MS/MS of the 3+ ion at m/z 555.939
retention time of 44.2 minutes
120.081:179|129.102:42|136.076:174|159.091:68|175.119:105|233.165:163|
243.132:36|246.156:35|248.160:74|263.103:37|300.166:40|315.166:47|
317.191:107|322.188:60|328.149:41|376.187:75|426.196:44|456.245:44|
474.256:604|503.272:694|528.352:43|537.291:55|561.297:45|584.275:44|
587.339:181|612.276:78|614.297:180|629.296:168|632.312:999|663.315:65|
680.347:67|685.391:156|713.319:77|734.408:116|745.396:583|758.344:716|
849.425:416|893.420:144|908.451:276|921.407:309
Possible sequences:
* KADWQEYLEWAAR (prob. 99%)
Formula: C77H108N20O22; Theoretical neutral mass: 1664.7947 Da; Backbone bonds with an ion: 9 of 12; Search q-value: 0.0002
Assignments: 136.076 immonium Y; 159.091 immonium W; 175.119 y1+; 243.132 internal LE; 246.156 y2+; 300.166 y3-NH3+; 315.166 b3+; 317.191 y3+; 503.272 y4+; 612.276 b5-NH3+; 614.297 y5-H2O+; 629.296 b5+; 632.312 y5+; 745.396 y6+; 758.344 b6+; 908.451 y7+; 921.407 b7+

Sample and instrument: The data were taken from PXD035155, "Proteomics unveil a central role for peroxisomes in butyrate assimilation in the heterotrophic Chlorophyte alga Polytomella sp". Taxonomy: Polytomella sp. SAG 198.80. Protease for the digest: trypsin. Tandem mass spectra were obtained on Q Exactive HF.